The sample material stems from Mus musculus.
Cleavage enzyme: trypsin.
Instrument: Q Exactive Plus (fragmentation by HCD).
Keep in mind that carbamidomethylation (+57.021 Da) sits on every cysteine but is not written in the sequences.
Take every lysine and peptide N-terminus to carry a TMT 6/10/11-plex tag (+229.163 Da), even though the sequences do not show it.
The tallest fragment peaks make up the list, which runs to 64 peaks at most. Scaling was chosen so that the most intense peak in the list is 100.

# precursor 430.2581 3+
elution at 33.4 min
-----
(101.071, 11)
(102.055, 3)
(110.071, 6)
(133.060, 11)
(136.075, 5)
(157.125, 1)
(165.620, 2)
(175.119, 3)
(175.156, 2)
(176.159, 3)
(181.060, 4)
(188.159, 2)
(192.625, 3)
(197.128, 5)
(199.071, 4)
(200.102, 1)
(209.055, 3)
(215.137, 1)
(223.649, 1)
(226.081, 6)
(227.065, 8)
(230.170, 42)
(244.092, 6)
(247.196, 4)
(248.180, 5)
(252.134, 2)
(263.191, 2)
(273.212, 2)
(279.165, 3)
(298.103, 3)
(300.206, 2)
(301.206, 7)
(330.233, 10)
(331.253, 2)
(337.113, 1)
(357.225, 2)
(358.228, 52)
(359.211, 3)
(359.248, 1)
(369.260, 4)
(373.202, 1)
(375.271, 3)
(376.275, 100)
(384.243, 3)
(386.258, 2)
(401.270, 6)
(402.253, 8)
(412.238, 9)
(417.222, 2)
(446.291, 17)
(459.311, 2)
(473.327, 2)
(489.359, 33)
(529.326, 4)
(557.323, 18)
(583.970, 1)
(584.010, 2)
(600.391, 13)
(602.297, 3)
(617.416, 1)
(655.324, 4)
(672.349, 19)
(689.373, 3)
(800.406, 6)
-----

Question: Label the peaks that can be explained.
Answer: y1 (376.275), y2 (489.359), y3 (617.416), b1 (358.228), b3 (557.323), b4 (672.349), b5 (800.406), y1-NH3 (359.248), y3-NH3 (600.391), b2-NH3 (412.238), b4-NH3 (655.324), a1 (330.233), a2 (401.270), a3 (529.326), int. AQ (200.102), int. QD (244.092), immonium Q (101.071), whole tag (230.170)

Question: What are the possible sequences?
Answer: QAQDQIK [very strong, 99%]

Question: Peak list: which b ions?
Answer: b1, b3, b4 and b5.